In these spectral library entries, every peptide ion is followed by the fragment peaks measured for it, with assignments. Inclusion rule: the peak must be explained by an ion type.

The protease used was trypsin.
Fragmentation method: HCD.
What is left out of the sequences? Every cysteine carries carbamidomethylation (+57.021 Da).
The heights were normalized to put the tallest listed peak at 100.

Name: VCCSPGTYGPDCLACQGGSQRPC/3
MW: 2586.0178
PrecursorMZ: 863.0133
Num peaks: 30
179.048 12 y1
213.087 14 internal PD
260.107 30 b2
270.108 12 internal GPD
276.101 100 y2
289.096 13 internal CQ
373.118 11 internal PDC
420.136 11 b3
432.202 34 y3
507.167 30 b4
525.214 20 y9^2+
560.259 14 y4
647.291 17 y5
704.314 25 y6
761.335 96 y7
803.330 19 y14^2+
831.841 52 y15^2+
857.009 12 precursor-H2O^3+
857.343 20 precursor-NH3^3+
872.370 13 y8-NH3
889.392 41 y8
907.342 10 b8-H2O
913.371 15 y16^2+
925.352 54 b8
982.369 14 b9
1040.933 35 y19^2+
1049.422 72 y9
1120.460 52 y10
1156.467 34 b21^2+
1233.542 11 y11
Probability: 99%